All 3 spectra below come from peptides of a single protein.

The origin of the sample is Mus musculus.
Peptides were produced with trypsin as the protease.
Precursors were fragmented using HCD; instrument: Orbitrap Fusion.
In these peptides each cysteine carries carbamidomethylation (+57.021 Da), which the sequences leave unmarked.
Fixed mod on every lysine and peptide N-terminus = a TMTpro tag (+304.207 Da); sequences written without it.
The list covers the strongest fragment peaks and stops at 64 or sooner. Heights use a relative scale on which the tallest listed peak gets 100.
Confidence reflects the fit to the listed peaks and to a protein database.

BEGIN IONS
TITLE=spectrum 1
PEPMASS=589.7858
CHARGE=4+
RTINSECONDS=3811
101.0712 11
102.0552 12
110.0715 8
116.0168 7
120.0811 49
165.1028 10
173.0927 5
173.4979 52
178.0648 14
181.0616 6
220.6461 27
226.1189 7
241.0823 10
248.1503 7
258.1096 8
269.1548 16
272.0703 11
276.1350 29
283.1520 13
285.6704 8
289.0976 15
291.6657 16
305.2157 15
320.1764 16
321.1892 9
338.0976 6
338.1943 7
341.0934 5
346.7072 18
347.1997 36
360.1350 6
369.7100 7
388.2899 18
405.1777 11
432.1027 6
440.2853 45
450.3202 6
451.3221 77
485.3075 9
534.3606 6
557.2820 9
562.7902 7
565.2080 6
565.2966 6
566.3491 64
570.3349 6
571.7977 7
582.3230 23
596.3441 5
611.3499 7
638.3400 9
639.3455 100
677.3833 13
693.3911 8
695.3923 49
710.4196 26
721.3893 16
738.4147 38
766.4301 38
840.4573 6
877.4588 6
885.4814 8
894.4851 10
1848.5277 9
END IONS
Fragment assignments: 451.32: y1, 566.35: y2, 695.39: y3, 766.43: y4, 894.49: y5, 582.32: b2, 639.35: b3, 738.41: b4, 885.48: b5, 677.38: y3-H2O, 877.46: y5-NH3, 565.30: b2-NH3, 721.39: b4-NH3, 440.29: a1, 611.35: a3, 710.42: a4, 258.11: int QE, 276.14: int FQ, 289.10: int CQ, 360.14: int CQA, 405.18: int FQE, 565.21: int FQEC, 101.07: imm Q, 102.06: imm E, 120.08: imm F, 305.22: cleaved tag
Candidates, best first:
1. YNGVFQECCQAEDK: 99%

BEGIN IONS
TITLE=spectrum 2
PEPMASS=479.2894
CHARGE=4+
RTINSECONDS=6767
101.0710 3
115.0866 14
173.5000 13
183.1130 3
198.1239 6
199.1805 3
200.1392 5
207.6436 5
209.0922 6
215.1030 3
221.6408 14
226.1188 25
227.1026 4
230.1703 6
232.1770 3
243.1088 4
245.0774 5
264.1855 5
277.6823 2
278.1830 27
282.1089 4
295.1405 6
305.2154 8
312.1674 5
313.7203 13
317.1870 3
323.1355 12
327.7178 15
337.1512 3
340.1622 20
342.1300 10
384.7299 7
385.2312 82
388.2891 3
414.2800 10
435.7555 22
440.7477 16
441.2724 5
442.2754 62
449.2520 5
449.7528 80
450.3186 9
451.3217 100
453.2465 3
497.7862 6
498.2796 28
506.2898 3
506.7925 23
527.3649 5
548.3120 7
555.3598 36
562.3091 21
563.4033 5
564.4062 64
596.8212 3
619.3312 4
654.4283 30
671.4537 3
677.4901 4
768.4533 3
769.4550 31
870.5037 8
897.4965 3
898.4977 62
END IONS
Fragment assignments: 451.32: y1, 564.41: y2, 677.49: y3, 442.28: b1, 221.64: b1^2+, 555.36: b2, 278.18: b2^2+, 654.43: b3, 327.72: b3^2+, 769.46: b4, 385.23: b4^2+, 898.50: b5, 449.75: b5^2+, 498.28: b6^2+, 562.31: b7^2+, 619.33: b8^2+, 440.75: b5-H2O^2+, 414.28: a1, 527.36: a2, 870.50: a5, 198.12: int PQ-CO, 209.09: int EP-H2O, 215.10: int VD, 226.12: int PQ, 227.10: int EP, 243.11: int QN, 245.08: int DE, 340.16: int PQN, 342.13: int DEP, 453.25: int PQNL, 101.07: imm Q, 305.22: cleaved tag
Candidates, best first:
1. HLVDEPQNLIK: 99%

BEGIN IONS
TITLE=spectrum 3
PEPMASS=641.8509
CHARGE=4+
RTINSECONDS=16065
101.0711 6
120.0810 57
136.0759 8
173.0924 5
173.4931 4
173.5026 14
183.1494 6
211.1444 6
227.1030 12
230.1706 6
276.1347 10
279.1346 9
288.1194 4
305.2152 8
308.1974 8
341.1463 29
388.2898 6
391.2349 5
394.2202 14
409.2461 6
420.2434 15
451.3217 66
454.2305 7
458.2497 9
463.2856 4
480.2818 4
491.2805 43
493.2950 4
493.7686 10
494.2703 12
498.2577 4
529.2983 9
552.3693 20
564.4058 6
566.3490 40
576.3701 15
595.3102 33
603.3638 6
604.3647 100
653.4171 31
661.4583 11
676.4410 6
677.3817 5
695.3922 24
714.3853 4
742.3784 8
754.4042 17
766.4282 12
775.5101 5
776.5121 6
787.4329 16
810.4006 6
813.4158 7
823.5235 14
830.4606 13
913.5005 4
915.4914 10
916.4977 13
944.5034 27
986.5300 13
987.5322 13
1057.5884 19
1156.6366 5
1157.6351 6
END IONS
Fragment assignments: 451.32: y1, 566.35: y2, 695.39: y3, 766.43: y4, 913.50: y5, 754.40: y11^2+, 420.24: b1, 491.28: b2, 604.36: b3, 830.46: b5, 944.50: b6, 1057.59: b7, 677.38: y3-H2O, 463.29: a2, 576.37: a3, 173.09: int TA, 183.15: int IP-CO, 211.14: int IP, 227.10: int PE, 288.12: int TAD, 308.20: int LPP, 341.15: int PEN, 409.25: int PPLT, 454.23: int IPEN, 480.28: int PPLTA, 498.26: int PLTAD, 595.31: int PPLTAD, 120.08: imm F, 305.22: cleaved tag
Candidates, best first:
1. DAIPENLPPLTADFAEDK: 99%

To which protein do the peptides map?
Albumin (ALB, P02769, Bos taurus).

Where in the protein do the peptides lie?
YNGVFQECCQAEDK (184-197), DAIPENLPPLTADFAEDK (319-336), HLVDEPQNLIK (402-412).

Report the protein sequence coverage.
7% (43 of 607 residues).